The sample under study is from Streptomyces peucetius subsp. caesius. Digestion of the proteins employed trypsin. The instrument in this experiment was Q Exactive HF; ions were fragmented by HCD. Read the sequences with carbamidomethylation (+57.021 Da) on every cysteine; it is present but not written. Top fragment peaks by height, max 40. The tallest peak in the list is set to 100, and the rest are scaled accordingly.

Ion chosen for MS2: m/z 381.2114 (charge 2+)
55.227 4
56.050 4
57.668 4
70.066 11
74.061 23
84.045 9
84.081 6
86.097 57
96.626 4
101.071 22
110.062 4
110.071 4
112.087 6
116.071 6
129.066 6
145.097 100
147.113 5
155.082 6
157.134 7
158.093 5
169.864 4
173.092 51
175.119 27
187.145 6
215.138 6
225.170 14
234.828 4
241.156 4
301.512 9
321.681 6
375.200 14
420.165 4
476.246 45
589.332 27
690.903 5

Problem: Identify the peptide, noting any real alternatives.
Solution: TALTAER
Confidence: probable, 95%

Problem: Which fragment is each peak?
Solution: a2 at 145.097; imm(L/I) at 86.097; b2 at 173.092; y4 at 476.246; y1 at 175.119; y5 at 589.332; a1 at 74.061; y3 at 375.200; imm(E-18) at 84.045; imm(R-17) at 112.087; internal-LT at 215.138; b2-18 at 155.082; internal-LT-28 at 187.145; y6-18^2 at 321.681; y1-17 at 158.093

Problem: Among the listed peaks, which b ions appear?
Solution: b2.

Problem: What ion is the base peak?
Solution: m/z 145.097 corresponds to a2, i.e. the first 2 residues (TA), charge 1+, minus CO.